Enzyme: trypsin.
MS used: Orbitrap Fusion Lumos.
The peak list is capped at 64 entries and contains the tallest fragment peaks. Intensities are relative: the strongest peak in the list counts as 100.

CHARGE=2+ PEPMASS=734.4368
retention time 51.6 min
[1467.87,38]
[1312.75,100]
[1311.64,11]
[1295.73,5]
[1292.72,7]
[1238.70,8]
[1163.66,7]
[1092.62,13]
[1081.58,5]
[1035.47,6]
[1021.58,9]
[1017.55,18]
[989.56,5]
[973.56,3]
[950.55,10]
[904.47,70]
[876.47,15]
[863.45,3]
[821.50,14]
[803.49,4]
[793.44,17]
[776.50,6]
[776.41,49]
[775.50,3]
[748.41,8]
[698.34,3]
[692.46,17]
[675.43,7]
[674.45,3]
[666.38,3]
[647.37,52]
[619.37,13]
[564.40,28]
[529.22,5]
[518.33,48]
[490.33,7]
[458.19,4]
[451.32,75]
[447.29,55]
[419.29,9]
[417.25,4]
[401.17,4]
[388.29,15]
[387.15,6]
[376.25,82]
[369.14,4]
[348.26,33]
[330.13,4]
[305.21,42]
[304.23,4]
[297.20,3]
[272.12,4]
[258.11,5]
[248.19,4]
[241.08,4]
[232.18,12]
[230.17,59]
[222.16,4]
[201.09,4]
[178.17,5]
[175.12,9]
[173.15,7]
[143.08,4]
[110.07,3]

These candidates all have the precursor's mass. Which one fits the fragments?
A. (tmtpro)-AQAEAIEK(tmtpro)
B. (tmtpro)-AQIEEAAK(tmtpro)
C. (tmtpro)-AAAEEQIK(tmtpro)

C: (tmtpro)-AAAEEQIK(tmtpro).

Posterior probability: 99%
Fragment ions:
- internal AA, 143.08
- internal AE, 201.09
- internal EQ, 258.11
- internal AAE, 272.12
- whole tag, 305.21
- internal AEE, 330.13
- a1, 348.26
- internal EEQ-H2O, 369.14
- b1, 376.25
- internal EEQ, 387.15
- internal AAEE, 401.17
- a2, 419.29
- b2, 447.29
- y1, 451.32
- internal AEEQ, 458.19
- a3, 490.33
- b3, 518.33
- y2, 564.40
- a4, 619.37
- b4, 647.37
- y3-H2O, 674.45
- y3-NH3, 675.43
- y3, 692.46
- a5, 748.41
- b5, 776.41
- y4-H2O, 803.49
- y4, 821.50
- a6, 876.47
- b6, 904.47
- y5, 950.55
- a7, 989.56
- b7, 1017.55
- y6, 1021.58
- y7, 1092.62
- prec, 1467.87